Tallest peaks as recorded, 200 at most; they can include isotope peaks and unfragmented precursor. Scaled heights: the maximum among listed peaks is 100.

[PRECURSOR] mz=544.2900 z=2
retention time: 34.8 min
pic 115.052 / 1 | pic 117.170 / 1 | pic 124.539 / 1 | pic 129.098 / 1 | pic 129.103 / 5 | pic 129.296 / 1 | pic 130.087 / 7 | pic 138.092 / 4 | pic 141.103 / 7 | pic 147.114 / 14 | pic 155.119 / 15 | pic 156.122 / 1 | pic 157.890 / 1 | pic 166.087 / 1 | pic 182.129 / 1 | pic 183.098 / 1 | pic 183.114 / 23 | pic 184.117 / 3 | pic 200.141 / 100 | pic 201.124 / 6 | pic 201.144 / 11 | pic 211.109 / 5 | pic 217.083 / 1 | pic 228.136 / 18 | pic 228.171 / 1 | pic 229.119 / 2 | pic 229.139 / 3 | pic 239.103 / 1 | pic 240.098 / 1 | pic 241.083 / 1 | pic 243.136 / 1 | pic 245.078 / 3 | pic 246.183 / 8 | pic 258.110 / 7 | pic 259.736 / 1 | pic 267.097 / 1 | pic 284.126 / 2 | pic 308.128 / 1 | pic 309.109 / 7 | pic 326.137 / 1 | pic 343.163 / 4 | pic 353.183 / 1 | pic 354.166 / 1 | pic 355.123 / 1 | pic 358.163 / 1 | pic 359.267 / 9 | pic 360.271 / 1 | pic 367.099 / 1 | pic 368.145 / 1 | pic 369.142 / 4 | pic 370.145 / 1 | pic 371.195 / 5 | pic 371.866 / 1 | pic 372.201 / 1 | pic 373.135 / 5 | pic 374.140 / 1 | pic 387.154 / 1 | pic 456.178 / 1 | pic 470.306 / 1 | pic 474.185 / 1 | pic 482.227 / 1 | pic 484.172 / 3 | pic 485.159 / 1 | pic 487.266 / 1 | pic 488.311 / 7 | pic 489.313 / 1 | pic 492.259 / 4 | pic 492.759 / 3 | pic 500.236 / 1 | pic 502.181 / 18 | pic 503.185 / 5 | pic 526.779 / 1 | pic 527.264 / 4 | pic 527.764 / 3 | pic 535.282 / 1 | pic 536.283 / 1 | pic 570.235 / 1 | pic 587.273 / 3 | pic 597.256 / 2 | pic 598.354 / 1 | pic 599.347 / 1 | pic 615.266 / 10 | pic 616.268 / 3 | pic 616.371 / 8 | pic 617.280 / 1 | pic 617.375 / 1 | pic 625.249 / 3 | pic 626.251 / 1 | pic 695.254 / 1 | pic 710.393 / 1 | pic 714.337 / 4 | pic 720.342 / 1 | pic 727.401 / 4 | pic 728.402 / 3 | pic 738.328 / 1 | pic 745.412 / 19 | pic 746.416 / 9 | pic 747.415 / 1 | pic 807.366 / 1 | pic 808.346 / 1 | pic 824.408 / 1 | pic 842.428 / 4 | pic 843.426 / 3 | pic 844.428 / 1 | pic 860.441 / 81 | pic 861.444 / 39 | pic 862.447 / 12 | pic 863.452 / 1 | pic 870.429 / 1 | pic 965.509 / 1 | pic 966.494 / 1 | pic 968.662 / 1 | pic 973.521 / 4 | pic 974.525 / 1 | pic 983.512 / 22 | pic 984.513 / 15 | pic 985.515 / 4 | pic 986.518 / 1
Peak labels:
- 147.114: y1
- 246.183: y2
- 359.267: y3
- 488.311: y4
- 616.371: y5
- 745.412: y6
- 860.441: y7
- 973.521: y8
- 487.266: y8 2+
- 228.136: b2
- 343.163: b3
- 129.103: y1-H2O
- 130.087: y1-NH3
- 228.171: y2-H2O
- 598.354: y5-H2O
- 599.347: y5-NH3
- 727.401: y6-H2O
- 842.428: y7-H2O
- 211.109: b2-NH3
- 326.137: b3-NH3
- 200.141: a2
- 535.282: precursor-H2O 2+
- 201.124: int LD-CO
- 217.083: int DQ[Deamidated]-CO
- 229.119: int LD
- 243.136: int EL
- 245.078: int DQ[Deamidated]
- 258.110: int Q[Deamidated]Q
- 353.183: int QEL-H2O
- 358.163: int LDQ[Deamidated]
- 369.142: int Q[Deamidated]QE-H2O
- 371.195: int QEL
- 373.135: int DQ[Deamidated]Q
- 387.154: int Q[Deamidated]QE
- 500.236: int Q[Deamidated]QEL
- 502.181: int DQ[Deamidated]QE
- 201.144: a2 isotope
- 229.139: b2 isotope
- 360.271: y3 isotope
- 370.145: int Q[Deamidated]QE-H2O isotope
- 372.201: int QEL isotope
- 374.140: int DQ[Deamidated]Q isotope
- 489.313: y4 isotope
- 503.185: int DQ[Deamidated]QE isotope
- 617.375: y5 isotope
- 728.402: y6-H2O isotope
- 746.416: y6 isotope
- 747.415: y6 2nd isotope
- 843.426: y7-H2O isotope
- 844.428: y7-H2O 2nd isotope
- 861.444: y7 isotope
- 862.447: y7 2nd isotope
- 863.452: y7 3rd isotope
- 974.525: y8 isotope
Peptide call: NLDQ[Deamidated]QELVK, very strong, 99%
Mods: deamidation on Q4 | Monoisotopic mass: 1086.5557 Da | Matched intensity: 72% | Bonds covered: 8 of 8 | Protein match: E3 ubiquitin-protein ligase RNF166 (RNF166, Q96A37) | Species: Homo sapiens

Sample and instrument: The sample comes from Homo sapiens. Proteins were proteolysed with trypsin. Frag. method: HCD.